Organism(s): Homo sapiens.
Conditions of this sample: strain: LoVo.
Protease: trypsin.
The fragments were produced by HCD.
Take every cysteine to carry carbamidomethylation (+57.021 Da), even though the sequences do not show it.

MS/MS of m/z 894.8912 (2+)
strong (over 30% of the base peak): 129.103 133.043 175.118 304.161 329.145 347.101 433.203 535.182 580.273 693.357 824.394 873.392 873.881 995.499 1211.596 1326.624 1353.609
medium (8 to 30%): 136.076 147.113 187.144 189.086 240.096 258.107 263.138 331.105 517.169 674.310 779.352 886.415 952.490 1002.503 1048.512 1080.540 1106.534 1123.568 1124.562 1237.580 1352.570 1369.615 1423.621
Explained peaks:
175.118 y1
304.161 y2
433.203 y3
580.273 y4
693.357 y5
824.394 y6
995.499 y7
1369.615 y10
189.086 b2
535.182 b5
1106.534 y8-NH3
1237.580 y9-NH3
1423.621 y11-NH3
331.105 b3-H2O
517.169 b5-H2O
347.101 internal CAD
133.043 imm C(cam)
Proposed sequence: TSCADMQK(carb)MLFEER
Conf.: low
Alternatives: (carb)-TSCADMQKMLFEER (low)
Positional isomers that this scan does not fully resolve.
Protein: Chromosome-associated kinesin KIF4A (KIF4A, O95239) | Residues: 893-906 | Neutral mass: 1787.768 Da